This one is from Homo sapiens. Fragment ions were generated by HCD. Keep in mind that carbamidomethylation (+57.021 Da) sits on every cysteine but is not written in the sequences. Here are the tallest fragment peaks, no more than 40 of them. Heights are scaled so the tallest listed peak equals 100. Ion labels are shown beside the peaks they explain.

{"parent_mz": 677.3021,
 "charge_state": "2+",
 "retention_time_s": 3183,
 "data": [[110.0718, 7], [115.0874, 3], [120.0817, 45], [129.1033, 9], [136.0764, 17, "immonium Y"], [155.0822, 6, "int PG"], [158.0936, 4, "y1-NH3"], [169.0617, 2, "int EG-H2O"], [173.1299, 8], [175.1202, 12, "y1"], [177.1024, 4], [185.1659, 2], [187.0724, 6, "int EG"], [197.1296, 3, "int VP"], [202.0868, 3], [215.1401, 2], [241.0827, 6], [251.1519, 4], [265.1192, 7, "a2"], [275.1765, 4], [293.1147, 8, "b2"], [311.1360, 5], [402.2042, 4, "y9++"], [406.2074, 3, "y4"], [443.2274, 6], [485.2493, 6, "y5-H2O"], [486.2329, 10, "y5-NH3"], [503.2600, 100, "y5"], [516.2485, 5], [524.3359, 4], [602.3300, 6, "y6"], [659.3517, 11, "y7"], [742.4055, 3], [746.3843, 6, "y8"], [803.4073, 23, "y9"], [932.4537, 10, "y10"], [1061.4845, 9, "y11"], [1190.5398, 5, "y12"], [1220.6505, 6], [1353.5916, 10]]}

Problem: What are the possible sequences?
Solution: YEEEGSGVPGSSR, secure, 99%

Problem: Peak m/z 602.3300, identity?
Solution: m/z 602.3300, ion y6, the last 6 residues (VPGSSR), charge 1+.